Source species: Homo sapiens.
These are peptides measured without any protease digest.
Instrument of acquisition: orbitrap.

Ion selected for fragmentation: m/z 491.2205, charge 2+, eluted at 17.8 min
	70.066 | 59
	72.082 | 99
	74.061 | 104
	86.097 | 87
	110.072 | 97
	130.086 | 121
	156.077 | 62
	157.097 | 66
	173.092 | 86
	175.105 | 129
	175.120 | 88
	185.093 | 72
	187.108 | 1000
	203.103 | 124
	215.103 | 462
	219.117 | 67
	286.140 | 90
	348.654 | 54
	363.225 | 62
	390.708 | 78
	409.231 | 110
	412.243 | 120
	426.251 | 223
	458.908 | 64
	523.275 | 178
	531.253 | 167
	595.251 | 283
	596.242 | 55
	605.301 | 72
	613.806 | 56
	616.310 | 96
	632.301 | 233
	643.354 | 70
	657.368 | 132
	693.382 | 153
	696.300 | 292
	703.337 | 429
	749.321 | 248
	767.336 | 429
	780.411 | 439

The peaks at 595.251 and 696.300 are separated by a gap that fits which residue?
For a gap of 101.049, the match is threonine (T), with residue mass 101.048.

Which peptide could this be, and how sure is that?
1. DVATGEM[+15.9949]SR - 98%

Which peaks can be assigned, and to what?
* 187.11 = a2
* 215.10 = b2
* 767.34 = y7
* 703.34 = y7-CH4SO
* 696.30 = y6
* 595.25 = y5
* 749.32 = y7-H2O
* 632.30 = y6-CH4SO
* 531.25 = y5-CH4SO
* 74.06 = immonium T
* 72.08 = immonium V
* 286.14 = b3
* 175.12 = y1
* 173.09 = AT internal
* 348.65 = y6(2+)

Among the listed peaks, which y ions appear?
y1, y5, y6 and y7.